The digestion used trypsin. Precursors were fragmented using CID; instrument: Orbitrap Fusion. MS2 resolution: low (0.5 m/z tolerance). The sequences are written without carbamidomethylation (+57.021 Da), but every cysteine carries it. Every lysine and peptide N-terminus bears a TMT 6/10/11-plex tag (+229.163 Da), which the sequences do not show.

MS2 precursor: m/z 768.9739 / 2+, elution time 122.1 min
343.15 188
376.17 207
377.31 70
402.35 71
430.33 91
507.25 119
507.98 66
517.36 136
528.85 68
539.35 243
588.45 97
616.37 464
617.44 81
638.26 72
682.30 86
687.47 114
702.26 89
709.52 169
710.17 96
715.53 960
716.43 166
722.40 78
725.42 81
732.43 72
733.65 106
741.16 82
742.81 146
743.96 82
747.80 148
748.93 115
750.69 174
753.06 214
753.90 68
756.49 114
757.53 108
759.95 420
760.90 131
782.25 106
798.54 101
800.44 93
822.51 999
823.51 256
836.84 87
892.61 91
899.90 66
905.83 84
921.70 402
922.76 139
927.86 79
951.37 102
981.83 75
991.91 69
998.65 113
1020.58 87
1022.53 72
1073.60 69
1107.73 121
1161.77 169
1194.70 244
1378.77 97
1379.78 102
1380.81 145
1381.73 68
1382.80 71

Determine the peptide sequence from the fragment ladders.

From precursor m/z 768.9739 and charge 2+, the neutral mass comes to 1535.933 Da.

The y ladder begins at 19.018 (water plus a proton) and is read from the C-terminus:
y1 376.17: +357.15 = K(+229.16)
y2 539.35: +163.18 = Y
y3 638.26: +98.91 = V
y4 725.42: +87.16 = S
y5 822.51: +97.09 = P
y6 921.70: +99.19 = V
y7 1020.58: +98.88 = V
y8 1107.73: +87.15 = S
y9 1194.70: +86.97 = S
The whole peptide (MH+) lies 342.24 above the last y ion, matching L/I with the terminal +229.16

Here is the b series, read from the N-terminus and starting from a proton (1.007):
b1 343.15: +342.14 = L/I with the terminal +229.16
b2 430.33: +87.18 = S
b3 517.36: +87.03 = S
b4 616.37: +99.01 = V
b5 715.53: +99.16 = V
b 998.65: +283.12 = a gap consistent with P + W
b 1161.77: +163.12 = Y
Mass difference, last b ion to MH+ minus H2O: 357.16 = K(+229.16)

Peptide: LSSVVPSVYK | calculated mass: 1535.933 Da. Note that the steps do not separate L from I.

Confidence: secure
Annotation: 822.51 y(5), 715.53 b(5), 616.37 b(4), 759.95 p-H2O 2+, 921.70 y(6), 823.51 y(5) isotope, 1194.70 y(9), 539.35 y(2), 376.17 y(1), 343.15 b(1), 1161.77 b(9), 716.43 b(5) isotope, 922.76 y(6) isotope, 517.36 b(3), 1107.73 y(8), 998.65 b(8), 588.45 a(4), 430.33 b(2), 1020.58 y(7), 617.44 b(4) isotope, 725.42 y(4), 638.26 y(3), 402.35 a(2), 377.31 y(1) isotope